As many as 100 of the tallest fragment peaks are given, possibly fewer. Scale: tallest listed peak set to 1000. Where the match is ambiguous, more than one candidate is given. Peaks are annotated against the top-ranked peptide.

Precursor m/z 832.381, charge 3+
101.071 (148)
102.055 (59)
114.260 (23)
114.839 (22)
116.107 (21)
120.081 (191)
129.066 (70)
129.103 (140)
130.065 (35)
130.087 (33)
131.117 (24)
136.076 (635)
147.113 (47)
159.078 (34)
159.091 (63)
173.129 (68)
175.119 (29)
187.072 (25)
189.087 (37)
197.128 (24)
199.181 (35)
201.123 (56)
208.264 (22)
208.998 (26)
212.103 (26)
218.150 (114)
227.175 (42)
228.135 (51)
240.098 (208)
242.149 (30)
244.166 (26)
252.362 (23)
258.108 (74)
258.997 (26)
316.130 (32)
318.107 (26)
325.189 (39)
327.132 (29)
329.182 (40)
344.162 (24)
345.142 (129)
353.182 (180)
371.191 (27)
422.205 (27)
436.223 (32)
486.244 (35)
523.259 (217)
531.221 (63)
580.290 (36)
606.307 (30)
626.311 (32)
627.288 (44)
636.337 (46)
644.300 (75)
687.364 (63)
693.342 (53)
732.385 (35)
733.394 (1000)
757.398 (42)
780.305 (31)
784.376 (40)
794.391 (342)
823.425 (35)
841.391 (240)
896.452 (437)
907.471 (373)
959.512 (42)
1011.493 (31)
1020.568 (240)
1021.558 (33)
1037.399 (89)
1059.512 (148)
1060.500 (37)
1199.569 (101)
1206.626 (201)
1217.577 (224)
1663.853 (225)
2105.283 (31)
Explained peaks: y1 +K (147.113), y4 +GMT (436.223), y5 +S (523.259), y6 +L (636.337), y7 +P (733.394), y8 +Y (896.452), y9 +Y (1059.512), y11 +GT (1217.577), b2 +EQ (258.108), b3 +L (371.191), b9 (1037.399), y1-H2O (129.103), y1-NH3 (130.087), y11-H2O (1199.569), b2-H2O (240.098), b3-H2O (353.182), a1 (102.055), internal GT (159.078), internal LS-CO (173.129), internal ST (189.087), internal LS (201.123), internal QL (242.149), internal YY (327.132), internal QLS (329.182), Imm-Q (101.071), Imm-Y (136.076)
Putative peptide: EQLSTM[+15.9949]TDDLQGTYYPLSGMTK (prob. 99%)
PTMs: oxidation on M6
Explained intensity: 53%
Bonds covered: 11 of 21

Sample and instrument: Organism of origin: Trypanosoma brucei. Sample details: material: cells; time: bloodstream form. The protease used was trypsin. These spectra were measured on Q Exactive. Fragments with a clear isotope pattern were recalculated as singly charged ions.